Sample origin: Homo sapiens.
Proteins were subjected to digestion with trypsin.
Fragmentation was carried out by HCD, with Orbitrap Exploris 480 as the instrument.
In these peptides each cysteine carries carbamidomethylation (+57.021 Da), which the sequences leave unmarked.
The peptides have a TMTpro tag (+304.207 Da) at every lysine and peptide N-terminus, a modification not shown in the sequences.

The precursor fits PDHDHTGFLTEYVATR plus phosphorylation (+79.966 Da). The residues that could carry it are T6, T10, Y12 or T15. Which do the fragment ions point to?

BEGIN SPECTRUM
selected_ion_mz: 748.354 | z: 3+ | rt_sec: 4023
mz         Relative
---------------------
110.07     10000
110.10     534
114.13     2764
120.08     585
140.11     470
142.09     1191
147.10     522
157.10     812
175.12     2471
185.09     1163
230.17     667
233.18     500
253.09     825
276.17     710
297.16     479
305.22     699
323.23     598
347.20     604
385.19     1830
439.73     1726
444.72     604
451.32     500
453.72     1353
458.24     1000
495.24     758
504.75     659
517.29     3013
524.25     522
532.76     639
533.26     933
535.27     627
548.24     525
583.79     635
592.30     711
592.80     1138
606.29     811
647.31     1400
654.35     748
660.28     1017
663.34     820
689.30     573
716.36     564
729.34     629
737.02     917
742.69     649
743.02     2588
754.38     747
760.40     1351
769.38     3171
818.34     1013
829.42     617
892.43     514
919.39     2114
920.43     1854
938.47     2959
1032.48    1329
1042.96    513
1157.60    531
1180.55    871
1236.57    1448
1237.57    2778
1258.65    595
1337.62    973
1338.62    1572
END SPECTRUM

Putting the modification on Y12 matches y5 at 689.30 and y6 at 818.34; putting it on T10 does not. y2 at 276.17 and y3 at 347.20 can be matched with the modification on Y12, but not with it on T15. What is seen for y7 at 919.39, y8 at 1032.48 and y10 at 1236.57 fits Y12 and does not fit T6. Assigned site Y12: PDHDHTGFLTEY(ph)VATR.

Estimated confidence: secure
Peak assignments: [(110.07, "H immonium"), (120.08, "F immonium"), (175.12, "y1"), (253.09, "int(DH)"), (276.17, "y2"), (305.22, "cleaved tag"), (347.20, "y3"), (385.19, "b4^2"), (444.72, "b5-18^2"), (453.72, "b5^2"), (495.24, "b6-18^2"), (517.29, "b2"), (532.76, "b7^2"), (606.29, "b8^2"), (654.35, "b3"), (689.30, "y5"), (742.69, "p-17^3"), (769.38, "b4"), (818.34, "y6"), (919.39, "y7"), (1032.48, "y8"), (1236.57, "y10"), (1337.62, "y11"), (1338.62, "y11 isotope")]